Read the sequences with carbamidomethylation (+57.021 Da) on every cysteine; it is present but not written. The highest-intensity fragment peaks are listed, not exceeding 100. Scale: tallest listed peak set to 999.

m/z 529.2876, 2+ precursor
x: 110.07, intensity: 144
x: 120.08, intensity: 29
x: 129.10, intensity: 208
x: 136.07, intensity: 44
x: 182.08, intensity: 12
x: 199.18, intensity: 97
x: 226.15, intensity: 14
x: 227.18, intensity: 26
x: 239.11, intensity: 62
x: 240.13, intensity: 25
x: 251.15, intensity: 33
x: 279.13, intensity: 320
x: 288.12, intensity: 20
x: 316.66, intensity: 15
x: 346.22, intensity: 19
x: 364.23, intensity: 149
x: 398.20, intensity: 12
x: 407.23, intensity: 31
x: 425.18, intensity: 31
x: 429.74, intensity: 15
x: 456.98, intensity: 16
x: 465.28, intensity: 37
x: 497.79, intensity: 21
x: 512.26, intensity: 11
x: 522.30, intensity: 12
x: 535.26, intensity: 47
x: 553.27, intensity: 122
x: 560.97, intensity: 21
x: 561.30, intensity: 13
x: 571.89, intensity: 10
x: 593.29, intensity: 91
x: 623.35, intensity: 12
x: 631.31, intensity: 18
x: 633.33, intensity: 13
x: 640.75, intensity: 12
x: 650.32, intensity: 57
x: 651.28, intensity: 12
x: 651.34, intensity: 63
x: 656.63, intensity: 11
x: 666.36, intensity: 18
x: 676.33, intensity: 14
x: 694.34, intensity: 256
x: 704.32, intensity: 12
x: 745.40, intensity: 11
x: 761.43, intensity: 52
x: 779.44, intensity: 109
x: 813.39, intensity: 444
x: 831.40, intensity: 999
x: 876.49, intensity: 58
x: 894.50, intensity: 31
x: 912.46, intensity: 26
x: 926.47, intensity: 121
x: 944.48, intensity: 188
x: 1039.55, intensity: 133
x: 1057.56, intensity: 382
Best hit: IIHTGEKPY (prob. 30%); or LIHTGEKPY (prob. 30%); or ILHTGEKPY (prob. 30%)
Measured neutral mass: 1056.561 Da
Assignments, assuming the first:
imm H: 110.07
imm Y: 136.07
y1: 182.08
a2: 199.18
internal KP: 226.15
b2: 227.18
internal HT: 239.11
internal IH: 251.15
y2: 279.13
internal TGE: 288.12
b3-H2O: 346.22
b3: 364.23
y3: 407.23
internal HTGE: 425.18
b8-H2O++: 429.74
b4: 465.28
b5: 522.30
y5: 593.29
a6: 623.35
b6-H2O: 633.33
b6: 651.34
y6-H2O: 676.33
y6: 694.34
b7-H2O: 761.43
b7: 779.44
y7-H2O: 813.39
y7: 831.40
b8: 876.49
y8-H2O: 926.47
y8: 944.48
precursor: 1057.56

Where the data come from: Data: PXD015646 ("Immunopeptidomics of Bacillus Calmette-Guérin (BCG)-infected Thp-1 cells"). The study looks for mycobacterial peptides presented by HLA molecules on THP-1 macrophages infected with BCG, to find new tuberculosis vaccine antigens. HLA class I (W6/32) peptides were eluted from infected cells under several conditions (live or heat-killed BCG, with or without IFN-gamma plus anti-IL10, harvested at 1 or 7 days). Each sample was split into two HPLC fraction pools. Conditions of this sample: organism: Homo sapiens infected with Mycobacterium bovis BCG; strain: THP-1; material: macrophage-like cells (PMA-differentiated); treatment: infection with BCG-GFP; extract: HLA class I-bound peptides (W6/32 immunoprecipitation); fraction: pooled even HPLC fractions. Take into account that no protease digestion was applied to these peptides. The measurements were made on Orbitrap Fusion Lumos.